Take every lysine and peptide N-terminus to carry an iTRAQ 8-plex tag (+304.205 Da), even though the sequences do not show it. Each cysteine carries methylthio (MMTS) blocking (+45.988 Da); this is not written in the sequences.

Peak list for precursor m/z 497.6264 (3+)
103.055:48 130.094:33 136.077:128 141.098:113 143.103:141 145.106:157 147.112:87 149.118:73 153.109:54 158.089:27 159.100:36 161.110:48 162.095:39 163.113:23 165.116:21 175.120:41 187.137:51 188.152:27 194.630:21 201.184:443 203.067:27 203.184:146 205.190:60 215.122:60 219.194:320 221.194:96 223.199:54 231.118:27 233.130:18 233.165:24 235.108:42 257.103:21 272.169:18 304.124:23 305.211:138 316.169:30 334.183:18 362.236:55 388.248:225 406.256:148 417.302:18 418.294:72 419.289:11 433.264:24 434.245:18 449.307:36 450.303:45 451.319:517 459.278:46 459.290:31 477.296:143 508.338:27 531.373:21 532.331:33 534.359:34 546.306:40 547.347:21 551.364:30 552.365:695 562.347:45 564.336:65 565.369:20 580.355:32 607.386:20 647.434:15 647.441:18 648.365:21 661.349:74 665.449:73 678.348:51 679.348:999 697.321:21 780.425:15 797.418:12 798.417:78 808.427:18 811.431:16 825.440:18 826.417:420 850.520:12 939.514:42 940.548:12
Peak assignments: 451.319 is y1+ +K; 552.365 is y2+ +T; 665.449 is y3+ +I; 406.256 is b1+ +T; 477.296 is b2+ +A; 564.336 is b3+ +S; 679.348 is b4+ +D; 826.417 is b5+ +F; 939.514 is b6+ +I; 534.359 is y2-H2O+; 647.441 is y3-H2O+; 459.290 is b2-H2O+; 661.349 is b4-H2O+; 808.427 is b5-H2O+; 449.307 is a2+; 203.067 is internal-SD; 305.211 is whole tag
Best match: TASDFITK
P(correct): 99%
Other candidates: n/a
Modified residues: only the fixed ones | Chemical formula: C53[13C]14H111N15[15N]2O20 | Calculated mass: 1489.8602 Da | Bond coverage: 7 of 7 | Observed mass: 1489.857 Da | Order taken from the database: none

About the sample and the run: Organism(s): Homo sapiens. Recorded for this sample: strain: Calu-3; material: cells. Proteins were cut into peptides with trypsin. The peptides were measured on TripleTOF 5600.